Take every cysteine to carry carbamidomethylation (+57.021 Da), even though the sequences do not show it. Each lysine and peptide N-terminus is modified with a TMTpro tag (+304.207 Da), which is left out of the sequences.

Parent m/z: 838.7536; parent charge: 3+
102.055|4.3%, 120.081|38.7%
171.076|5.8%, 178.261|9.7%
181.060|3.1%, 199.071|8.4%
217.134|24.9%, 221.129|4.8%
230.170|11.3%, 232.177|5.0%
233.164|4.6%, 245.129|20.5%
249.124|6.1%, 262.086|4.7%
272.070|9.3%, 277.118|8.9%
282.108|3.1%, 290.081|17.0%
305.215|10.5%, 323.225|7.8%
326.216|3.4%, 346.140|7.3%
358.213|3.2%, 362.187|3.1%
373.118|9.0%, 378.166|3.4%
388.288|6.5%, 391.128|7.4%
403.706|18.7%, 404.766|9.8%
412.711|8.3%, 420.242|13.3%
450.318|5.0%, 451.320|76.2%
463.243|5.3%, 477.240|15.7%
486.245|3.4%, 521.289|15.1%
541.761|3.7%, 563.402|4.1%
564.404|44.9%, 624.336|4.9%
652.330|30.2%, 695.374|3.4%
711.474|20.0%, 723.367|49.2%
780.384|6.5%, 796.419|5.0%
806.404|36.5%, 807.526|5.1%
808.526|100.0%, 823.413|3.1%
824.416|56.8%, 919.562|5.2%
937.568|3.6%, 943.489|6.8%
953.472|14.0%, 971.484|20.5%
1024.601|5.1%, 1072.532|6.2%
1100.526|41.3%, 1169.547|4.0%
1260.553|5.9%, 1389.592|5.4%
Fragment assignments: 102.055 imm. E, 120.081 imm. F, 217.134 int PF-CO, 221.129 int TF-CO, 245.129 int PF, 249.124 int TF, 262.086 int EC-CO, 272.070 int EC-H2O, 277.118 int FE, 290.081 int EC, 305.215 intact tag, 358.213 int PFI, 373.118 int CET-H2O, 378.166 int TFE, 391.128 int CET, 404.766 y4++, 420.242 b1, 451.320 y1, 521.289 b2, 564.404 y2, 624.336 a3, 652.330 b3, 695.374 a4, 711.474 y3, 723.367 b4, 796.419 a5, 806.404 b5-H2O, 808.526 y4, 824.416 b5, 919.562 y5-H2O, 937.568 y5, 943.489 a6, 953.472 b6-H2O, 971.484 b6, 1024.601 y6, 1072.532 a7, 1100.526 b7, 1260.553 b8, 1389.592 b9
Match: DTMATFECETSEPFIK
Match probability: 99%
Bond coverage: 15 of 15; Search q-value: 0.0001; Protein's organism: Mus musculus; Precursor neutral mass: 2513.239 Da

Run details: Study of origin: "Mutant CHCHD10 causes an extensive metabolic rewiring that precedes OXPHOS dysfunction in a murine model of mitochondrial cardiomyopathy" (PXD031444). The sample material stems from Mus musculus. Digestion was done with trypsin. Fragmentation by HCD; spectra measured on Orbitrap Fusion Lumos.